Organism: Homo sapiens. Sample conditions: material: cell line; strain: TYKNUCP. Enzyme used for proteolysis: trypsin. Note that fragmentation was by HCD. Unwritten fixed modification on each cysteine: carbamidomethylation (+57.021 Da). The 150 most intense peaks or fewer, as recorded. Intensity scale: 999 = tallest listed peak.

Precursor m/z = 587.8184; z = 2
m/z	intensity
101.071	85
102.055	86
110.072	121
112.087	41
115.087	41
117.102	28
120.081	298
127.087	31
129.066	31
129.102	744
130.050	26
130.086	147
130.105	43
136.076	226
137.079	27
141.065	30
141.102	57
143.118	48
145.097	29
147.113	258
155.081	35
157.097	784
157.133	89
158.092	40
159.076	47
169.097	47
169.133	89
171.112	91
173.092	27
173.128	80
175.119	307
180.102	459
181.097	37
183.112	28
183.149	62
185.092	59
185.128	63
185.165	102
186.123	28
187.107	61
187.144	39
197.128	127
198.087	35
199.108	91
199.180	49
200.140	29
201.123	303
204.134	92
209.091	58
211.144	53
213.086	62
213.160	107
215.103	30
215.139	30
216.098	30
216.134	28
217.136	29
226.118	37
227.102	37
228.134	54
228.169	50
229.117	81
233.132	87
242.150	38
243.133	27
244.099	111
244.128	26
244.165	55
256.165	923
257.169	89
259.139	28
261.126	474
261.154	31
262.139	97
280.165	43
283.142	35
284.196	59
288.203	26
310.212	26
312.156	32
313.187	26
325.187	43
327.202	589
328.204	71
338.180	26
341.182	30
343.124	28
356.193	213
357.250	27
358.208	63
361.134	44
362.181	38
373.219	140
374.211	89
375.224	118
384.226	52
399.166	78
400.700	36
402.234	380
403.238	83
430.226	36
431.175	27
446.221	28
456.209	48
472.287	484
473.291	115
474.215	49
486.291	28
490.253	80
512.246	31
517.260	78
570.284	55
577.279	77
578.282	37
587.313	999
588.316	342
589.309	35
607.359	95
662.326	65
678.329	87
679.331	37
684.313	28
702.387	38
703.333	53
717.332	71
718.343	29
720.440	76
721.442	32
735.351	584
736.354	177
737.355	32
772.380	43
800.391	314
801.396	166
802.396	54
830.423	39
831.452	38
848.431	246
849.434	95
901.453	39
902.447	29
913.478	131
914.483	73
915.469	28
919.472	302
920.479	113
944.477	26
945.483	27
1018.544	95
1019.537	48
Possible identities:
- [Carbamyl]-IVAIGTSDLDK (prob. 99%)
Mods: carbamylation on the N-terminus | Chemical formula: C50H87N13O19 | Theoretical neutral mass: 1173.6241 Da | Precursor mass error: -1.6 ppm | Cleavages seen: 10 of 10 | Protein: Glutamate--cysteine ligase regulatory subunit (GCLM, P48507) | Protein's organism: Homo sapiens | Residues the ladder does not order: none
Interpreted peaks: a1 129.102, y1-NH3 130.086, a1 isotope 130.105, internal-GT-H2O 141.065, internal-VA-CO 143.118, y1 147.113, b1 157.097, internal-AI-CO 157.133, internal-GT 159.076, internal-VA 171.112, internal-AI 185.128, internal-DL-CO 201.123, a2 228.169, internal-DL 229.117, internal-AIG 242.150, y2-H2O 244.128, b2 256.165, b2 isotope 257.169, y2 262.139, internal-VAI 284.196, b3 327.202, b3 isotope 328.204, internal-GTSD 361.134, y3 375.224, internal-SDLD 431.175, y4 490.253, y5 577.279, y5 isotope 578.282, y6 678.329, y6 isotope 679.331, y7 735.351, y7 isotope 736.354, y7 2nd isotope 737.355, y8-H2O 830.423, y8 848.431, y8 isotope 849.434, y9-H2O 901.453, y9 919.472, y9 isotope 920.479, y10 1018.544